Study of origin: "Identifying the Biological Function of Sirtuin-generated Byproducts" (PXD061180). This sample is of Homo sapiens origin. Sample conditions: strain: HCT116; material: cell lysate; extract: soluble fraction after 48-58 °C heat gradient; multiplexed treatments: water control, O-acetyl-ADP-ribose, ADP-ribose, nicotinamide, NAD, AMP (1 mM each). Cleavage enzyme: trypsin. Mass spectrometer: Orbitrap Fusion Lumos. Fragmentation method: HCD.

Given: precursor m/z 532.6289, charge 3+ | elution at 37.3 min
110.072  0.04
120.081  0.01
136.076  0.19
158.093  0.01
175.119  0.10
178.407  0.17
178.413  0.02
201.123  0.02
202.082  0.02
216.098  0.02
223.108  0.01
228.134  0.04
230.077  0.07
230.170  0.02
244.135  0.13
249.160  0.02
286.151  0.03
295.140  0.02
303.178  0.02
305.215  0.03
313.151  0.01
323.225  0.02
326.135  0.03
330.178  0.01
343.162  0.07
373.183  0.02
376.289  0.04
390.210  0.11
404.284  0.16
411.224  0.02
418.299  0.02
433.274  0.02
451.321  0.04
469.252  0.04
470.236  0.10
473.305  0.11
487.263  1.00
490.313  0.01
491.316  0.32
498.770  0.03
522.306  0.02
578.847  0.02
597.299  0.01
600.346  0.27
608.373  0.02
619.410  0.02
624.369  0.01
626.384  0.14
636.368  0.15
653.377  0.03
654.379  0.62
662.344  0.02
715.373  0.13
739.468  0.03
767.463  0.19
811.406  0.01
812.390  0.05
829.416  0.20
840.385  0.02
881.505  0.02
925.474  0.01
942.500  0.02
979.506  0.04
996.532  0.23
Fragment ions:
* 136.08 = imm(Y)
* 158.09 = y1-NH3
* 175.12 = y1
* 202.08 = ND-CO internal
* 216.10 = SQ internal
* 228.13 = LN internal
* 230.08 = ND internal
* 244.14 = y4^2
* 286.15 = y2-NH3
* 295.14 = PSQ-H2O internal
* 303.18 = y2
* 305.22 = whole tag
* 313.15 = PSQ internal
* 343.16 = LND internal
* 373.18 = y3-NH3
* 376.29 = a1
* 390.21 = y3
* 404.28 = b1
* 469.25 = y4-H2O
* 470.24 = y4-NH3
* 473.31 = b2-H2O
* 487.26 = y4
* 491.32 = b2
* 600.35 = y5
* 626.38 = a3
* 636.37 = b3-H2O
* 654.38 = b3
* 715.37 = y6
* 739.47 = a4
* 767.46 = b4
* 811.41 = y7-H2O
* 812.39 = y7-NH3
* 829.42 = y7
* 881.51 = b5
* 925.47 = y8-NH3
* 942.50 = y8
* 979.51 = b6-NH3
* 996.53 = b6
Putative peptide: [+304.2071]-VSYLNDLPSQR
Confidence: 99%
Next best: none in contention
Modified residues: a TMTpro tag on the N-terminus | Molecular formula: C64[13C]7H115N17[15N]2O22 | Error: +0.6 ppm | Explained intensity: 87% | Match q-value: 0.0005 | Protein: Peroxisomal acyl-coenzyme A oxidase 1 (ACOX1, Q15067) | Position in protein: 452-462 | Specificity: one end was not made by the enzyme